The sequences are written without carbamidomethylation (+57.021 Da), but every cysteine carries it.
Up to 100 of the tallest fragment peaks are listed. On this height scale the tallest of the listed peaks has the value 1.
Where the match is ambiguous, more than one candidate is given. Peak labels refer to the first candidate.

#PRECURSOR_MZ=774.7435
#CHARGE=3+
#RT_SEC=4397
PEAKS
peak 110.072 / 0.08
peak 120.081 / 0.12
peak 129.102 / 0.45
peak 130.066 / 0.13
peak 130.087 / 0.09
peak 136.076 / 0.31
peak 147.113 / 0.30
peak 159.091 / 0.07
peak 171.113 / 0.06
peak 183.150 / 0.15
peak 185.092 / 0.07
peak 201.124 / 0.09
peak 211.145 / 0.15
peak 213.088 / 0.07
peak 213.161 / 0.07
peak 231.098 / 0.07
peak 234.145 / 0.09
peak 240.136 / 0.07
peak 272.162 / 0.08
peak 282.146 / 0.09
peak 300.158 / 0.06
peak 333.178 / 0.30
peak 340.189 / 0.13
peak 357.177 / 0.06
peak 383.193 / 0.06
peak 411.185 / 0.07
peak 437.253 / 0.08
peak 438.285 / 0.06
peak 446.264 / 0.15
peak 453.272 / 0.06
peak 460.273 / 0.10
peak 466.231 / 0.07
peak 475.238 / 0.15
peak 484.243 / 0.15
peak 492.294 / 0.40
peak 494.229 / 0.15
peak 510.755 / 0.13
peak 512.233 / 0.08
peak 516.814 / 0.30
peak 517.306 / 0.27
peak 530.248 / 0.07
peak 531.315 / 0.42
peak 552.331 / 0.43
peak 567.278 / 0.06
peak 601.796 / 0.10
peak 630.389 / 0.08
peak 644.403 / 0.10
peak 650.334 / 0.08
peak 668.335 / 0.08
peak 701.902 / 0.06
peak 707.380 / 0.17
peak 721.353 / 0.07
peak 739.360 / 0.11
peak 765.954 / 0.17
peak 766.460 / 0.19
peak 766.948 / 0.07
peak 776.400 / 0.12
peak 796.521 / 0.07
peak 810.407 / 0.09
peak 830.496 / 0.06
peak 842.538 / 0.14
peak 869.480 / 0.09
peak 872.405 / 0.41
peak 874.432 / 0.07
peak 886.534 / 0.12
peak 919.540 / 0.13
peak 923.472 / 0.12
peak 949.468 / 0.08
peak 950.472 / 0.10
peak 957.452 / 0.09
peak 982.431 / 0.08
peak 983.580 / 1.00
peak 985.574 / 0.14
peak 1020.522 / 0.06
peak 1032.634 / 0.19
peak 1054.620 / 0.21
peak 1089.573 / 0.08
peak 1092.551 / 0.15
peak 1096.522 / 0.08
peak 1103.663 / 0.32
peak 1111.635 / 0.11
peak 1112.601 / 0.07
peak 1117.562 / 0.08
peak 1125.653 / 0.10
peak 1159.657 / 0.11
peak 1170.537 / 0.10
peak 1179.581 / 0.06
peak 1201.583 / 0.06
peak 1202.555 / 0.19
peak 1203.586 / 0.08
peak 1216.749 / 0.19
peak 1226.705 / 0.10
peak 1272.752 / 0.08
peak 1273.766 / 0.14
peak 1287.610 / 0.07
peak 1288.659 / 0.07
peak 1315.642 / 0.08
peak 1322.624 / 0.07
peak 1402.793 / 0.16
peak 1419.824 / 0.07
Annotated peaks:
147.113,y1
234.145,y2
531.315,y5
644.403,y6
886.534,y8
983.580,y9
492.294,y9++
1054.620,y10
1125.653,y11
1226.705,y12
231.098,b2
530.248,b5
1096.522,b11
129.102,y1-H2O
130.087,y1-NH3
213.088,b2-H2O
411.185,b4-H2O
512.233,b5-H2O
300.158,a3
240.136,internal AAP
272.162,internal VTA
282.146,internal PSP
340.189,internal PLE
383.193,internal TPSP
453.272,internal PLEI
484.243,internal PTTPS
567.278,internal PSPEGV
Best candidate: ETPTTPSPEGVTAAPLEIPISSK
Assignment confidence: 99%
Elemental formula: C102H168N24O37; Theoretical neutral mass: 2321.2002 Da; Mass error: +3.6 ppm; Share of listed intensity explained: 33%; Backbone bonds with an ion: 11 of 22; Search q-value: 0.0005; Taxon: Mus musculus; Neutral mass: 2321.209 Da

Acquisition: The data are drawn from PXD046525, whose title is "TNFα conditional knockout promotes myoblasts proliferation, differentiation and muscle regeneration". The sample was taken from Mus musculus. Nuclear/cytoplasmic protein kit extraction, sonication, acetone precipitation, trypsin digestion, DTT/IAA; nanoLC (EASY-nLC 1200, 25 cm C18, 90 min gradient) on Orbitrap Exploris 480 with FAIMS (-45/-65 V), DDA top-25 HCD. The sample: material: primary myoblasts; genotype: floxed control (Tnf flox); time: 2 days differentiation; extract: nuclear protein fraction. enzyme=trypsin. The spectra come from Orbitrap Exploris 480, and fragmentation was by HCD.